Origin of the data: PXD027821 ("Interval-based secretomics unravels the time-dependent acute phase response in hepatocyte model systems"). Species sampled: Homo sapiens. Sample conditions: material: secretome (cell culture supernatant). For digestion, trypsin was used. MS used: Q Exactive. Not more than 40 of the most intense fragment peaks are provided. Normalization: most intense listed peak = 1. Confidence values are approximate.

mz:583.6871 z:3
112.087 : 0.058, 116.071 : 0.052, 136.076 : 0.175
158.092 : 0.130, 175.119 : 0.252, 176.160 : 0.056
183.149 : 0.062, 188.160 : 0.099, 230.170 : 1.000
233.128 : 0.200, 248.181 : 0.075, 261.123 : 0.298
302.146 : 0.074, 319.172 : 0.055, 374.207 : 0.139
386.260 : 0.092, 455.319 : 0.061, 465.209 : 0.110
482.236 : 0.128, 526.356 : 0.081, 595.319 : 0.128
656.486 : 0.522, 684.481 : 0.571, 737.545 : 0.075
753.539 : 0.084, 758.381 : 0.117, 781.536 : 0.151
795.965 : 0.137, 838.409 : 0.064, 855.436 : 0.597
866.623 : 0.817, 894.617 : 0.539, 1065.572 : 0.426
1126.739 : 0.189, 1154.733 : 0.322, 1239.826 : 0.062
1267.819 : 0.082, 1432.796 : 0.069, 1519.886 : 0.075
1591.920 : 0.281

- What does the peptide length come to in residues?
  Residues: 11.

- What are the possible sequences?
  [TMT6plex]-PK[TMT6plex]PIPYIYGSR
How sure: 0.99

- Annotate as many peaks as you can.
  175.119 = y1 | 319.172 = y3 | 482.236 = y4 | 595.319 = y5 | 758.381 = y6 | 855.436 = y7 | 1065.572 = y9 | 684.481 = b2 | 781.536 = b3 | 894.617 = b4 | 1154.733 = b6 | 1267.819 = b7 | 158.092 = y1-NH3 | 302.146 = y3-NH3 | 465.209 = y4-NH3 | 838.409 = y7-NH3 | 656.486 = a2 | 753.539 = a3 | 866.623 = a4 | 1126.739 = a6 | 1239.826 = a7 | 233.128 = internal PY-CO | 261.123 = internal PY | 374.207 = internal IPY | 455.319 = internal K[TMT6plex]P | 112.087 = Imm-R-NH3 | 136.076 = Imm-Y | 230.170 = whole tag

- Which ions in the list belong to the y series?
  y1, y3, y4, y5, y6, y7 and y9.

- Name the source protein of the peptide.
  Glucose-6-phosphate 1-dehydrogenase (G6PD, P11413), residues 477 to 487.

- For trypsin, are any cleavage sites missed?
  No site was missed.

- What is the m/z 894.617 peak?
  Peak at m/z 894.617, assigned b4: the first 4 residues (PKPI), charge 1+.